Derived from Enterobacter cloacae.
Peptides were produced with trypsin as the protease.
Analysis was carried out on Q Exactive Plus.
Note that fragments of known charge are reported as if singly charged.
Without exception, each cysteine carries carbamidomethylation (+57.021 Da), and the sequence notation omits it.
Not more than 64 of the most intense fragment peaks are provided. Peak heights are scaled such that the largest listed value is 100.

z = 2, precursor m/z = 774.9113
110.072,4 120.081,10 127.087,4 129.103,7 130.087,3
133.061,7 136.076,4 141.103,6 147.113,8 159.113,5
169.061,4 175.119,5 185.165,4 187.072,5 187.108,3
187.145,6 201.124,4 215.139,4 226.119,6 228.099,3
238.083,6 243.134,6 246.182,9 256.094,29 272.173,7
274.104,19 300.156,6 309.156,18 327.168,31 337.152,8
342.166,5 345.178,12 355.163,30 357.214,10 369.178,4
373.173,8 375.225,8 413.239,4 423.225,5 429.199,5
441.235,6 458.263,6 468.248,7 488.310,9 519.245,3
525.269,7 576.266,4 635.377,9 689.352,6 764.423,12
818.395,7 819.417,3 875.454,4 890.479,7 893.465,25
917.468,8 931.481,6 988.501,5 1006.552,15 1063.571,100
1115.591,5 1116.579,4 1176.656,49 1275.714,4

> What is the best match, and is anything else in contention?
EGSVLGLEEFLEVK
Probability correct: 0.99
Alternative assignments: none close

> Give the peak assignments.
imm F (120.081); y1-H2O (129.103); y1-NH3 (130.087); y1 (147.113); int(SV-CO) (159.113); b2-H2O (169.061); b2 (187.072); int(SV) (187.108); int(LE-CO) (215.139); int(LE) (243.134); y2 (246.182); b3-H2O (256.094); b3 (274.104); int(GLE) (300.156); a4 (345.178); b4-H2O (355.163); y3-H2O (357.214); b4 (373.173); y3 (375.225); int(LGLE) (413.239); int(GLEE) (429.199); b5-H2O (468.248); y4 (488.310); int(LEEF) (519.245); b6-H2O (525.269); y5 (635.377); y6 (764.423); y7-H2O (875.454); y7 (893.465); y8 (1006.552); y9 (1063.571); y10 (1176.656); y11 (1275.714)

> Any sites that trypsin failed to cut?
No.

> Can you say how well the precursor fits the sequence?
Calculated m/z: 774.9114; error: -0.2 ppm.